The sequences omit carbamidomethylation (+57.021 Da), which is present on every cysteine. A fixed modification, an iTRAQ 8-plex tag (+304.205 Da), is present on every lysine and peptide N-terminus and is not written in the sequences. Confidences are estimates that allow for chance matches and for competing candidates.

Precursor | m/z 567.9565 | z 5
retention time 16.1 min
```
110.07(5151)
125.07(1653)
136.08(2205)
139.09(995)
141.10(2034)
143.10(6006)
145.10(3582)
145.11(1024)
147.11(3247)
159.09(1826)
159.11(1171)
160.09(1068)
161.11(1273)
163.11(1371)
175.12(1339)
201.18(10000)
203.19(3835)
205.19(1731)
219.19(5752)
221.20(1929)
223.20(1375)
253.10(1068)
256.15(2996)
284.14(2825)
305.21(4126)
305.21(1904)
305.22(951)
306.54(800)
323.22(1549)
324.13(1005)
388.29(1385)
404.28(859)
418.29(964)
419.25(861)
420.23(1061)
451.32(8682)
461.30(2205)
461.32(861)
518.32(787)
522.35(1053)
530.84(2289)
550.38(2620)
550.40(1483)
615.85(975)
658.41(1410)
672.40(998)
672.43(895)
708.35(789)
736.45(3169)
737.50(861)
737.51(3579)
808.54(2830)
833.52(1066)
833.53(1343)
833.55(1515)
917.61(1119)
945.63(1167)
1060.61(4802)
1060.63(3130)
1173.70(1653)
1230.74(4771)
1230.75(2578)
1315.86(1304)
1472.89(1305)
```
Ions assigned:
imm. H: 110.07
imm. W: 159.09
whole tag: 305.21
internal-AHD: 324.13
y1: 451.32
y2: 550.38
b7²⁺: 672.43
b8²⁺: 736.45
b1: 737.51
b2: 808.54
y4: 833.52
a3: 917.61
b4: 1060.63
b5: 1173.70
b6: 1230.74
Sequences that fit:
1. KAHDLGLQVKPWVK	secure
Modified residues: only the fixed ones | Intensity explained: 31% | Bonds covered: 10 of 13 | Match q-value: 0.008

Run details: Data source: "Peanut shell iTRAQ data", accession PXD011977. Material from Arachis hypogaea was analysed. Conditions of this sample: run type: fraction series; material: shell; extract: high-pH reversed-phase peptide fraction; itraq channels: mixed treatment conditions. Digestion protease: trypsin. Recorded on TripleTOF 5600.